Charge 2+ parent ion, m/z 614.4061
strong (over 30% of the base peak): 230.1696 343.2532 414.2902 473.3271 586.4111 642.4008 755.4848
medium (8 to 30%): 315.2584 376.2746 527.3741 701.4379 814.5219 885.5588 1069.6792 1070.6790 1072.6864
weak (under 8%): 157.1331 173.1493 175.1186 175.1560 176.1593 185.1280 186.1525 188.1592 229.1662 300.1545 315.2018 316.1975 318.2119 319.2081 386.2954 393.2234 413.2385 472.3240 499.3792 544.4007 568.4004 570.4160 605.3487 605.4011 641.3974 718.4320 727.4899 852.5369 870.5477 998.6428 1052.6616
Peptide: [+229.1629]-LAIDIPK[+229.1629]
Reliability: moderate, 80%
Also possible: [+229.1629]-LALDLPK[+229.1629] (very weak, 20%)
These differ only by I and L, which have the same mass.
Measured neutral mass: 1226.798 Da
Annotation (top candidate): y1+ 376.2746, y2+ 473.3271, y3+ 586.4111, y4+ 701.4379, y5+ 814.5219, y6+ 885.5588, b1+ 343.2532, b2+ 414.2902, b3+ 527.3741, b4+ 642.4008, b5+ 755.4848, b6+ 852.5369, y3-H2O+ 568.4004, a1+ 315.2584, a2+ 386.2954, a3+ 499.3792, a5+ 727.4899, parent-H2O++ 605.4011, int AI-CO 157.1331, int AI 185.1280, int AID 300.1545, int AIDI 413.2385, tag ion 230.1696

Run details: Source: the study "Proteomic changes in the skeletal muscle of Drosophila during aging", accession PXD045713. Taxon: Drosophila melanogaster. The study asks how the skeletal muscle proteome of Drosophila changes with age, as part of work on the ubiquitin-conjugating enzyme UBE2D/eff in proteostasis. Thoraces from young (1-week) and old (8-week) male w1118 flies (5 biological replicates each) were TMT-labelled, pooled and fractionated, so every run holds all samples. The sample: run type: fraction series; strain: w1118; material: thorax (skeletal muscle), male; mixed conditions: age 1 week and 8 weeks; fraction: 4. The protease here was trypsin. Spectra from Orbitrap Fusion, fragmentation method HCD.